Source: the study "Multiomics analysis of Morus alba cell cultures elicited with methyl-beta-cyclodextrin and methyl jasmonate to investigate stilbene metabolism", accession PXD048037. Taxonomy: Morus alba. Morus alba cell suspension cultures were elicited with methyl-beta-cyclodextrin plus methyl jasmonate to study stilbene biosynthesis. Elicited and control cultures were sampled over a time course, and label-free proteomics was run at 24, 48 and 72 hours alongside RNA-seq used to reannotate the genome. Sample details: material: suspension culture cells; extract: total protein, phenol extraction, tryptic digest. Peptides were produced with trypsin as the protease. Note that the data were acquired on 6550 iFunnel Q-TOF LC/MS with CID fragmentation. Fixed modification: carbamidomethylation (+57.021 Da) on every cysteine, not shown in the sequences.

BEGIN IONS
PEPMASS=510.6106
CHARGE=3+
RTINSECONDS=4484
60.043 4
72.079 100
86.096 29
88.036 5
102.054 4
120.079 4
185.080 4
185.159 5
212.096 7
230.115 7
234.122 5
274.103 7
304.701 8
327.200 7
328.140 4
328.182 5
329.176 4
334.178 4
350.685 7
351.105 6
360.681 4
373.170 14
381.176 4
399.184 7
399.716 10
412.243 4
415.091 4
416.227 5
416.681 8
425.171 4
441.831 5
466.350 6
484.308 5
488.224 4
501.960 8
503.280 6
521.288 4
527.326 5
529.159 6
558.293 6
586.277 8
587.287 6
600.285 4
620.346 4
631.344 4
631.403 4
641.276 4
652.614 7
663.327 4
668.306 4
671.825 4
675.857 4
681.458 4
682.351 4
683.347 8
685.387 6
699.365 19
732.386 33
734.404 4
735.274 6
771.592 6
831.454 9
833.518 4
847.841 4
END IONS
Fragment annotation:
503.280: y5
631.344: y6
732.386: y7
831.454: y8
416.227: y8++
274.103: b3
373.170: b4
586.277: b6
699.365: b7
521.288: y10-NH3++
620.346: y12-NH3++
230.115: internal-TQ
327.200: internal-VNL
72.079: Imm-V
86.096: Imm-L/I
102.054: Imm-E
Sequences that fit: {"SGEVVNLVTQELGGK": "99%"}
Chemical formula: C65H112N18O24; Precursor mass error: +0.2 ppm; Matched intensity: 51%; Bond coverage: 7 of 14; Measured neutral mass: 1528.810 Da; Order not shown by the fragments: S1-E3, V5-N6, E11-K15